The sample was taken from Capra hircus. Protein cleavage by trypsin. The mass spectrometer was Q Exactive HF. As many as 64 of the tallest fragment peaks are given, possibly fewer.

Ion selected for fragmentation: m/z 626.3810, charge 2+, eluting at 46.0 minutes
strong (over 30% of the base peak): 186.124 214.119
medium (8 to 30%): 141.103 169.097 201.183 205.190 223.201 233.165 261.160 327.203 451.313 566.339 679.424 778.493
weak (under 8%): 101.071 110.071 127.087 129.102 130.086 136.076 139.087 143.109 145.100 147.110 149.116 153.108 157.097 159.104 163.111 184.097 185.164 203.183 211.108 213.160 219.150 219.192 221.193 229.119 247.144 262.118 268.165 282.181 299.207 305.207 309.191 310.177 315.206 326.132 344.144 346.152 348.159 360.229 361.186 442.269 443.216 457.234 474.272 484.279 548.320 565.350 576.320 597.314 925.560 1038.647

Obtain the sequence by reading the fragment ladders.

For the precursor at m/z 626.3810 in charge state 2+, the neutral mass is 1250.747 Da.

We read the y series from the C-terminus, starting from water plus a proton (19.018):
y1 451.313: +432.295 = K(+304.21)
y2 566.339: +115.026 = D
y3 679.424: +113.085 = L/I
y4 778.493: +99.069 = V
y5 925.560: +147.067 = F
y6 1038.647: +113.087 = L/I
Taking the last y ion from MH+ leaves 213.11 = possibly G + R, or N + V

Starting from a proton (1.007), the b series reads from the N-terminus:
b2 214.119: +213.112 = possibly G + R, or N + V
b3 327.203: +113.084 = L/I
b4 474.272: +147.069 = F

These steps get as far as {213.112}LFVLDK[+304.2054], leaving the gaps open. Each L may be isoleucine.

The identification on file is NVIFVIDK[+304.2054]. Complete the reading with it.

213.112 = NV (calculated 213.111)
The whole peptide comes to 1250.754 Da, against 1250.747 measured.

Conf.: 99%
Annotated peaks: 451.313 = y1 | 566.339 = y2 | 679.424 = y3 | 778.493 = y4 | 925.560 = y5 | 1038.647 = y6 | 214.119 = b2 | 327.203 = b3 | 474.272 = b4 | 309.191 = b3-H2O | 310.177 = b3-NH3 | 457.234 = b4-NH3 | 186.124 = a2 | 299.207 = a3 | 185.164 = int VI-CO | 213.160 = int VI | 219.150 = int FV-CO | 229.119 = int ID | 233.165 = int IF-CO | 247.144 = int FV | 261.160 = int IF | 360.229 = int VIF